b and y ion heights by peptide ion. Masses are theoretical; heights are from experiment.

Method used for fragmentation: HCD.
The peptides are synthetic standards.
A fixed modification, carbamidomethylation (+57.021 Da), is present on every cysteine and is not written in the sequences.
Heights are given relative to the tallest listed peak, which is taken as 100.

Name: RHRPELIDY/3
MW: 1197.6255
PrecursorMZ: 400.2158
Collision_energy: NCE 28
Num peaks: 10
182.081 19 y1
225.638 1 b3^2+
294.167 1 b2
297.108 5 y2
338.686 13 b5^2+
395.228 24 b6^2+
450.268 1 b3
451.770 18 b7^2+
509.283 100 b8^2+
789.448 1 b6

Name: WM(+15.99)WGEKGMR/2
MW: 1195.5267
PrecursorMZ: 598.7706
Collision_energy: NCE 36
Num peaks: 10
175.119 34 y1
334.122 18 b2
363.181 14 y3
432.213 13 y7^2+
491.276 26 y4
505.731 5 y8^2+
620.318 10 y5
677.340 63 y6
863.419 100 y7
1010.455 6 y8

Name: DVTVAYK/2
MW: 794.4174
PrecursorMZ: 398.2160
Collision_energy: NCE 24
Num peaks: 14
147.113 5 y1
215.103 24 b2
240.644 1 y4^2+
291.168 2 y5^2+
310.176 12 y2
316.150 4 b3
340.703 1 y6^2+
381.213 20 y3
415.219 1 b4
480.282 14 y4
486.256 1 b5
581.329 100 y5
649.319 1 b6
680.398 1 y6

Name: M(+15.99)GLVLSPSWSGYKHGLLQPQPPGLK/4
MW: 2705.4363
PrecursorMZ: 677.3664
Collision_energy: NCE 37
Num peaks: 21
147.113 9 y1
205.064 23 b2
260.197 4 y2
317.218 5 y3
318.148 43 b3
368.721 7 y7^2+
414.271 17 y4
417.217 10 b4
511.324 100 y5
530.301 4 b5
617.333 2 b6
642.875 3 y12^2+
736.435 39 y7
816.965 3 y15^2+
860.481 3 y16^2+
953.520 6 y17^2+
977.578 2 y9
997.036 7 y18^2+
1045.563 4 y19^2+
1147.683 8 y11
1284.742 6 y12

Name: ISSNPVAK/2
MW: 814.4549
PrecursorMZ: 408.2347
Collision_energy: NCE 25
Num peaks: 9
147.113 12 y1
201.123 22 b2
218.150 3 y2
317.218 2 y3
402.198 5 b4
414.271 9 y4
528.314 2 y5
615.346 56 y6
702.378 100 y7

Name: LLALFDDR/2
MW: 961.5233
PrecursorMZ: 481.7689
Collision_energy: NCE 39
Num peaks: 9
175.119 63 y1
227.175 56 b2
290.146 94 y2
298.213 12 b3
405.173 10 y3
552.241 31 y4
665.325 26 y5
736.362 100 y6
849.446 20 y7

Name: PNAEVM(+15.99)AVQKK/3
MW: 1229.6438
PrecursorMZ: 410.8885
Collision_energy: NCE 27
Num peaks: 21
147.113 25 y1
212.103 31 b2
251.671 7 y4^2+
275.208 23 y2
283.140 15 b3
287.190 10 y5^2+
360.707 29 y6^2+
403.266 30 y3
410.241 24 y7^2+
412.183 51 b4
474.763 11 y8^2+
502.335 38 y4
510.281 63 y9^2+
511.251 100 b5
567.303 92 y10^2+
573.372 98 y5
658.286 8 b6
720.407 28 y6
729.324 11 b7
819.476 14 y7
948.518 12 y8

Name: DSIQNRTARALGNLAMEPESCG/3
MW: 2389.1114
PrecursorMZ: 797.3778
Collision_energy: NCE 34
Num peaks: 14
236.070 43 y2
323.102 22 y3
521.773 2 b9^2+
549.197 35 y5
557.292 3 b10^2+
642.344 6 b12^2+
699.366 14 b13^2+
714.353 3 b6
755.908 14 b14^2+
791.426 37 b15^2+
856.947 34 b16^2+
921.468 100 b17^2+
1034.516 32 b19^2+
1078.032 11 b20^2+

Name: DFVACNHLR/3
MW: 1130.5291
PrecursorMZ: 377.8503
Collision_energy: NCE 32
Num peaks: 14
175.119 43 y1
213.135 9 y3^2+
263.103 23 b2
270.156 9 y4^2+
288.203 35 y2
350.171 64 y5^2+
362.171 1 b3
385.690 100 y6^2+
425.262 38 y3
435.224 18 y7^2+
539.305 81 y4
699.336 79 y5
770.373 61 y6
869.441 1 y7

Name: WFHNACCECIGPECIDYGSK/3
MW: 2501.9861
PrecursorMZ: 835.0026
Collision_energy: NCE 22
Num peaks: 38
147.113 1 y1
234.145 1 y2
291.166 8 y3
454.230 10 y4
471.214 1 b3
534.737 49 y9^2+
553.203 9 b8^2+
563.248 69 y10^2+
569.257 9 y5
585.257 1 b4
633.218 47 b9^2+
656.294 4 b5
682.341 5 y6
689.760 32 b10^2+
699.805 5 y12^2+
718.271 33 b11^2+
764.326 1 y13^2+
816.325 6 b6
831.318 5 b13^2+
842.371 11 y7
844.342 3 y14^2+
911.334 4 b14^2+
924.357 1 y15^2+
967.876 3 b15^2+
971.414 5 y8
976.355 3 b7
1025.389 5 b16^2+
1068.467 55 y9
1085.427 1 y18^2+
1105.398 7 b8
1106.921 3 b17^2+
1125.488 100 y10
1135.432 1 b18^2+
1238.572 11 y11
1265.428 12 b9
1378.513 20 b10
1398.603 4 y12
1435.534 10 b11

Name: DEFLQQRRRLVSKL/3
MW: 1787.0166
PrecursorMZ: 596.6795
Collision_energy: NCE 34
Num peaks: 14
132.102 84 y1
245.077 100 b2
260.197 28 y2
347.229 9 y3
392.145 23 b3
446.297 6 y4
578.375 6 y9^2+
615.329 9 b9^2+
642.405 21 y10^2+
721.405 11 b11^2+
764.921 39 b12^2+
772.481 54 y12^2+
828.968 37 b13^2+
837.002 8 y13^2+